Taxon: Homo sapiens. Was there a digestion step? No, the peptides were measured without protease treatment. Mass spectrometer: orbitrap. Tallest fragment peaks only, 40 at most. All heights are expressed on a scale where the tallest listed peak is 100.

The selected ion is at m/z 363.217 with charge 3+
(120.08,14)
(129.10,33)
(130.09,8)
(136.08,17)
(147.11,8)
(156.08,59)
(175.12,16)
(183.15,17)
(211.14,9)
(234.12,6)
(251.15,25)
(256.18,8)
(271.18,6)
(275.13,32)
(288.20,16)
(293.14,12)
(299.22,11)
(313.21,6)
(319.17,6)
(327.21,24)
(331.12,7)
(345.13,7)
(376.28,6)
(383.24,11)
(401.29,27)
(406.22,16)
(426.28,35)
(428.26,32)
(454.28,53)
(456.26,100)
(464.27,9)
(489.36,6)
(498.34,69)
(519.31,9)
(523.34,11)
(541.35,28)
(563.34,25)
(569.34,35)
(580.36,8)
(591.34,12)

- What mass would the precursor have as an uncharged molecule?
  1086.629 Da. Working: subtract the proton mass 1.00728 from the m/z, then multiply by 3.

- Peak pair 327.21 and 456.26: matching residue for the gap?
  A gap of 129.05 fits glutamate (E), residue mass 129.04.

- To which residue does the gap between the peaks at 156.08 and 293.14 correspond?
  The separation is 137.06, consistent with histidine (H) at residue mass 137.06.

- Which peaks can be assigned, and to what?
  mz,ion
120.08,b2-NH3^2
156.08,y1
256.18,b2
275.13,y2-H2O
293.14,y2
299.22,a3
327.21,b3
406.22,y3
428.26,a4
456.26,b4
519.31,y4
541.35,a5
569.34,b5

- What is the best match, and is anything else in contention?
  RVAELILHH, 0.99

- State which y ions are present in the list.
  y1, y2, y3 and y4.